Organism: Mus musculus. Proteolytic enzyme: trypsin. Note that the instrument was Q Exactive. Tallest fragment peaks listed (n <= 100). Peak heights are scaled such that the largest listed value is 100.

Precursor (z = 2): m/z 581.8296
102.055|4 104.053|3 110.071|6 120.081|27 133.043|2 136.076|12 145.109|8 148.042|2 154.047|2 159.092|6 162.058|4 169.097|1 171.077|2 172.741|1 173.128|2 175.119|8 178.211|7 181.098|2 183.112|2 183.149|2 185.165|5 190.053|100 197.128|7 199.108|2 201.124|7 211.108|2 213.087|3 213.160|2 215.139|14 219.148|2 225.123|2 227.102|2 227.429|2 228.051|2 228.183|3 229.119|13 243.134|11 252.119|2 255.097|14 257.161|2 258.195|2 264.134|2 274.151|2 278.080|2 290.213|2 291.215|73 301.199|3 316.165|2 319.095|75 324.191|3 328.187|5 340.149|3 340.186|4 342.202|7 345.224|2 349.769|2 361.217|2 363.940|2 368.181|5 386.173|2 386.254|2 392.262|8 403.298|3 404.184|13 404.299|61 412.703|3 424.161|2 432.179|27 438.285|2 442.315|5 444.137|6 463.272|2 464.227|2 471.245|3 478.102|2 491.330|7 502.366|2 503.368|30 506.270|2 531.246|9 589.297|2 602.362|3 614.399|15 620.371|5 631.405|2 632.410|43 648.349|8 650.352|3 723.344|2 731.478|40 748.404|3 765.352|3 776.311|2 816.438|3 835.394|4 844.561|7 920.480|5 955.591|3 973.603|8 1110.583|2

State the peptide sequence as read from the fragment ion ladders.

Precursor m/z = 581.8296, charge = 2+, neutral mass = 1161.645 Da.

With water plus a proton (19.018) as the starting point, the y ladder from the C-terminus reads:
y1 291.215: +272.197 = K(+144.10)
y2 404.299: +113.084 = L/I
y3 503.368: +99.069 = V
y4 632.410: +129.042 = E
y5 731.478: +99.068 = V
y6 844.561: +113.083 = L/I
y7 973.603: +129.042 = E
Whole peptide (MH+) minus the last y ion: 189.05 = M(+15.99) with the terminal +42.01

We read the b series from the N-terminus, starting from a proton (1.007):
b1 190.053: +189.046 = M(+15.99) with the terminal +42.01
b2 319.095: +129.042 = E
b3 432.179: +113.084 = L/I
b4 531.246: +99.067 = V

Matched peptide: (+42.01)-M(+15.99)ELVEVLK(+144.10). Calculated mass: 1161.644 Da. Caveat: nothing in these steps tells L from I.

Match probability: 0.99
Assignments:
m/z 190.053: b1
m/z 319.095: b2
m/z 291.215: y1
m/z 404.299: y2
m/z 632.410: y4
m/z 731.478: y5
m/z 503.368: y3
m/z 432.179: b3
m/z 614.399: y4-H2O
m/z 255.097: b2-CH4SO
m/z 215.139: EL-CO internal
m/z 229.119: VE internal
m/z 404.184: a3
m/z 243.134: EL internal
m/z 531.246: b4
m/z 145.109: whole tag
m/z 973.603: y7
m/z 201.124: VE-CO internal
m/z 844.561: y6
m/z 342.202: ELV internal
m/z 328.187: VEV internal
m/z 368.181: b3-CH4SO
m/z 185.165: LV-CO internal
m/z 102.055: Imm-E
m/z 162.058: a1
m/z 324.191: ELV-H2O internal
m/z 471.245: ELVE internal
m/z 104.053: Imm-M
m/z 955.591: y7-H2O
m/z 211.108: VE-H2O internal
m/z 213.160: LV internal
m/z 225.123: EL-H2O internal